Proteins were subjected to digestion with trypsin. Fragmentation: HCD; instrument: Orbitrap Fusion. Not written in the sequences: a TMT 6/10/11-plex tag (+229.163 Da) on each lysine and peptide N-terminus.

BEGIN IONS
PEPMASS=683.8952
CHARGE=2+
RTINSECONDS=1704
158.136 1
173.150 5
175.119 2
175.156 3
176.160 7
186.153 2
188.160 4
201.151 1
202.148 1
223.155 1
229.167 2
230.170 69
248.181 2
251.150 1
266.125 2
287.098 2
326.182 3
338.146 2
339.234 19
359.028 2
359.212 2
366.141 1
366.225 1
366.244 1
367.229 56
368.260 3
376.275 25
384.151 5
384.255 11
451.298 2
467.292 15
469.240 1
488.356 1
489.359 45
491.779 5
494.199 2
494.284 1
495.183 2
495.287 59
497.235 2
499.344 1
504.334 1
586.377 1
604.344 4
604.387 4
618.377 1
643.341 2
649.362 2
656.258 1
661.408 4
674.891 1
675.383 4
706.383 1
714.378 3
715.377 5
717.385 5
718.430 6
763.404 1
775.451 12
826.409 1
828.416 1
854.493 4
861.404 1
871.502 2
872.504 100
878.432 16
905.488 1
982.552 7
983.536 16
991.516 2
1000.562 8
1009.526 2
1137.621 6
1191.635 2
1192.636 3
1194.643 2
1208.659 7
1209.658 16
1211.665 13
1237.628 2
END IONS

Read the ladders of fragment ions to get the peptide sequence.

Precursor neutral mass is 1365.776 Da (m/z 683.8952, charge state 2+).

y-ion ladder, read starting at the C-terminus, from H2O plus a proton (19.018):
y1 376.275: +357.257 = K(+229.16)
y2 489.359: +113.084 = L/I
y3 604.387: +115.028 = D
y4 661.408: +57.021 = G
y5 718.430: +57.022 = G
y6 775.451: +57.021 = G
y7 872.504: +97.053 = P
y8 1000.562: +128.058 = Q
Gap from the last y ion to MH+: 366.22 = H with the terminal +229.16

b ions read from the N-terminal end; the starting point is a proton (1.007):
b1 367.229: +366.222 = H with the terminal +229.16
b2 495.287: +128.058 = Q
b4 649.362: +154.075 = a gap (could be G + P, in either order)
b5 706.383: +57.021 = G
b6 763.404: +57.021 = G
b7 878.432: +115.028 = D
b8 991.516: +113.084 = L/I
Remainder from the last b ion to MH+ minus water: 357.26 = K(+229.16)

Result: HQPGGGDIK, 1365.777 Da (calculated). Caveat: nothing in these steps tells L from I.

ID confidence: high, 99%
Labelled peaks: 872.504 y7; 230.170 intact tag; 495.287 b2; 367.229 b1; 489.359 y2; 376.275 y1; 339.234 a1; 878.432 b7; 983.536 y8-NH3; 467.292 a2; 775.451 y6; 1000.562 y8; 982.552 y8-H2O; 718.430 y5; 384.151 int. PGGGD; 491.779 y8-H2O^2; 675.383 precursor-NH3^2; 604.387 y3; 661.408 y4; 854.493 y7-H2O; 991.516 b8; 649.362 b4; 287.098 int. GGGD; 497.235 int. PGGGDI; 706.383 b5; 674.891 precursor-H2O^2; 861.404 b7-NH3; 763.404 b6; 586.377 y3-H2O